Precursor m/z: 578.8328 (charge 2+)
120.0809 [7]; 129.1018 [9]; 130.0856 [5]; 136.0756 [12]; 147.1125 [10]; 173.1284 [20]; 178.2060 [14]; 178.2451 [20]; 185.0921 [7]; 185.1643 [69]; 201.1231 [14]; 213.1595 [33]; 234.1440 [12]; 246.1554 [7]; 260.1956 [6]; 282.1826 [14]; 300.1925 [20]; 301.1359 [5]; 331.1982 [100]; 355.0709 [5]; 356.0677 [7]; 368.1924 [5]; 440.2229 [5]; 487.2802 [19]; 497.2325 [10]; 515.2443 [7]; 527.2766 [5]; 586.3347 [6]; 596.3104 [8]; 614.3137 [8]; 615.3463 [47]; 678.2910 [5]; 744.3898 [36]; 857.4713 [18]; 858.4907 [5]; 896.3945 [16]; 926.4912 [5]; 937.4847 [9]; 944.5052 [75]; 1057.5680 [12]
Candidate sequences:
1) VLSLEGAGVPSK, confident, 99%
Formula: C51H89N13O17 | Error: +1.0 ppm | Protein: Uncharacterized protein (I4F81_000129, A0ACC3BIB0) | Location: 302-313 | Precursor neutral mass: 1155.651 Da | Order taken from the database: V1-L2, G6-A7, G8-V9
Identified fragments:
ion	m/z
y1-H2O	129.1018
y1-NH3	130.0856
y1	147.1125
internal LS-CO	173.1284
internal PS	185.0921
a2	185.1643
internal LS	201.1231
b2	213.1595
y2	234.1440
b3-H2O	282.1826
b3	300.1925
y3	331.1982
y5	487.2802
y7	615.3463
y8	744.3898
y9	857.4713
y10-H2O	926.4912
y10	944.5052

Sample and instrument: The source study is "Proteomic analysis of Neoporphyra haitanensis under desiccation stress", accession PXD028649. The sample was prepared from Pyropia haitanensis. Freeze-dried thalli lysed in SDT buffer, acetone-precipitated, trypsin-digested, desalted; peptides fractionated and analysed by nano-LC (Easy-nLC 1200, PepMap C18) MS/MS on an Orbitrap Fusion Lumos; label-free quantification. Conditions of this sample: material: thalli; treatment: desiccation to 5% relative water content. Enzyme used for proteolysis: trypsin. For these measurements the instrument was Orbitrap Fusion Lumos and fragmentation was done by HCD.